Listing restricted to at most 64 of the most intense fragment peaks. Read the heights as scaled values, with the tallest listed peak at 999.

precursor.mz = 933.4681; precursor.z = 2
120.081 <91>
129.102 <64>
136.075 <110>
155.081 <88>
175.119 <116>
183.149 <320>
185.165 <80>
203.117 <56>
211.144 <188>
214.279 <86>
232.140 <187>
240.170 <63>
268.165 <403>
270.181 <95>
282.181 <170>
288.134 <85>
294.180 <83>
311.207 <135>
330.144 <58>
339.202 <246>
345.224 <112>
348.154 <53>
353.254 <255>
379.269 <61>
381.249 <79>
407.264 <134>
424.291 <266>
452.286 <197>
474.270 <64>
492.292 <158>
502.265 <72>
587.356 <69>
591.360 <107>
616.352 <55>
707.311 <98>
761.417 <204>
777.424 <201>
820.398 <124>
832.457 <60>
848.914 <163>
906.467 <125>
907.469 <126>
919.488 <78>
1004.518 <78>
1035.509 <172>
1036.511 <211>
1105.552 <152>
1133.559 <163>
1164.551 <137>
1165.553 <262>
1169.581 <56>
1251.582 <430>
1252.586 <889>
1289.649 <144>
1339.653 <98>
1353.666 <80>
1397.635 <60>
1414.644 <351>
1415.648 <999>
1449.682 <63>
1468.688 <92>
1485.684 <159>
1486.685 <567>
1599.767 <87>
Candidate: LGPLAYSEEEGEVFLGR
P(correct): 99%
PTMs: none
Calculated monoisotopic mass: 1864.9207 Da
Error: +0.5 ppm
Cleavages seen: 13 of 16
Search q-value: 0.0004
Order not fixed by the main ion series: L1-P3, G11-E12
Peak annotations:
175.119  y(1)
232.140  y(2)
345.224  y(3)
492.292  y(4)
591.360  y(5)
777.424  y(7)
906.467  y(8)
1035.509  y(9)
1164.551  y(10)
1251.582  y(11)
1414.644  y(12)
1485.684  y(13)
268.165  b(3)
381.249  b(4)
452.286  b(5)
240.170  a(3)
353.254  a(4)
424.291  a(5)
282.181  internal-PLA
339.202  internal-GPLA
120.081  imm F
136.075  imm Y
907.469  y(8)+i
1036.511  y(9)+i

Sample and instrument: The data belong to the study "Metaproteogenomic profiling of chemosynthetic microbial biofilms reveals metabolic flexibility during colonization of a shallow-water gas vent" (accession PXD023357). Sample details: organism: microbial mat metagenome (Epsilon- and Gammaproteobacteria); material: filamentous microbial biofilm; setting: shallow-water marine gas vent, about 3 m depth; extract: total protein, Laemmli buffer and urea, in-gel trypsin digest; method: label-free nanoLC-MS/MS, C18, Q Exactive HF, data-dependent acquisition. Cleaved with trypsin.